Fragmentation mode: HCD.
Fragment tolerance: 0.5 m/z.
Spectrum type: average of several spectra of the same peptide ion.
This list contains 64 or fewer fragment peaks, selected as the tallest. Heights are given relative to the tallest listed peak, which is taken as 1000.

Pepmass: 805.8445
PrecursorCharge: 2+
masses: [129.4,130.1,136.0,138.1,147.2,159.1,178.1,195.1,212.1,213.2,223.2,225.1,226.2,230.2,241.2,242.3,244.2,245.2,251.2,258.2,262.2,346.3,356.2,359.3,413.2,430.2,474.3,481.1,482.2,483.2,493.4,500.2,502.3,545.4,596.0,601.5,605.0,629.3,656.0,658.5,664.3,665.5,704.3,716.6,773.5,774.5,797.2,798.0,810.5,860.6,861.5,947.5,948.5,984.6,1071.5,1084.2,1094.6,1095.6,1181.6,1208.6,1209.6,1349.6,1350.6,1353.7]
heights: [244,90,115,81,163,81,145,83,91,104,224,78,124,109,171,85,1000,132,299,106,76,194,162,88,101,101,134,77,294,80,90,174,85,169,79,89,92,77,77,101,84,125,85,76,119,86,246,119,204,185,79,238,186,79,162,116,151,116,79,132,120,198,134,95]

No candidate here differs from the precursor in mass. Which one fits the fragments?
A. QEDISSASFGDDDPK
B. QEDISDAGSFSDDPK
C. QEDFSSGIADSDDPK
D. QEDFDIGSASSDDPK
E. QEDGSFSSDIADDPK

Option E.

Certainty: 0.99
Ion assignments: {"y2": 244.2, "parent-H2O(2+)": 797.2, "y9": 947.5, "b13-H2O": 1349.6, "y8": 860.6, "b5-NH3": 500.2, "b2-NH3": 241.2, "y5": 545.4, "y1": 147.2, "b3-NH3": 356.2, "y10": 1094.6, "y4": 474.3, "y2-H2O": 226.2, "y7": 773.5, "y10 iso1": 1095.6, "a2": 230.2, "b2": 258.2, "b4": 430.2, "b4-NH3": 413.2, "y6": 658.5, "y13": 1353.7, "y1-NH3": 130.1, "y3": 359.3, "b6": 664.3, "y8 iso1": 861.5, "y11": 1181.6}